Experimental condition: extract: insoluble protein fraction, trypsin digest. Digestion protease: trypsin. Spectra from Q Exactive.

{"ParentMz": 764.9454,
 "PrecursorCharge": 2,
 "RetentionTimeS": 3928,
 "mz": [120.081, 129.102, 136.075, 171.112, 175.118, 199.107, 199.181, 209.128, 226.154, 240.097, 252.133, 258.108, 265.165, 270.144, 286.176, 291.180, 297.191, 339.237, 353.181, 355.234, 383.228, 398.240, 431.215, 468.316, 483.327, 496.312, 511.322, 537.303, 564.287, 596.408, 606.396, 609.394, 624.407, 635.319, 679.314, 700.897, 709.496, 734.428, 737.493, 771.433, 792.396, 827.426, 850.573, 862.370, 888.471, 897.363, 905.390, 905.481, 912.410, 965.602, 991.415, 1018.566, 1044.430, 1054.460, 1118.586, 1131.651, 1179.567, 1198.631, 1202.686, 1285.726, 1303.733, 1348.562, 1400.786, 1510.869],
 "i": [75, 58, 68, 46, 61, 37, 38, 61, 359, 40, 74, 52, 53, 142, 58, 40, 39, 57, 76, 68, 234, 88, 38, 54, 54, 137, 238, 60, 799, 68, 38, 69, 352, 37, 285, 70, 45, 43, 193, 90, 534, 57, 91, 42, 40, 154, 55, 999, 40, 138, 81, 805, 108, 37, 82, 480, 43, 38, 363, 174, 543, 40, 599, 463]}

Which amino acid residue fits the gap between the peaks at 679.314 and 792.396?
The residue matching the gap of 113.082 is leucine or isoleucine (L/I), residue mass 113.084.

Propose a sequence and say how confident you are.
{"KPTALIILDGFANR": "99%"}

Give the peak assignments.
120.081,immonium F
171.112,PT-CO internal
175.118,y(1)
199.107,PT internal
209.128,b(2)-NH3
226.154,b(2)
252.133,PTA-H2O internal
270.144,PTA internal
286.176,TAL internal
383.228,PTAL internal
398.240,b(4)
483.327,a(5)
496.312,PTALI internal
511.322,b(5)
564.287,y(5)
596.408,a(6)
606.396,b(6)-H2O
609.394,PTALII internal
624.407,b(6)
679.314,y(6)
700.897,y(13)++
709.496,a(7)
737.493,b(7)
792.396,y(7)
850.573,b(8)
905.481,y(8)
965.602,b(9)
1018.566,y(9)
1131.651,y(10)
1202.686,y(11)
1285.726,y(12)-H2O
1303.733,y(12)
1400.786,y(13)

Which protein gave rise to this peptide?
2,3-bisphosphoglycerate-independent phosphoglycerate mutase (gpmI, P64269), residues 4 to 17.

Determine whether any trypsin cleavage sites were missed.
It has none.

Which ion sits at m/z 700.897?
m/z: 700.897 | Ion: y(13)++ | Description: the last 13 residues (PTALIILDGFANR), charge 2+

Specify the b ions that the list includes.
b2, b4, b5, b6, b7, b8 and b9.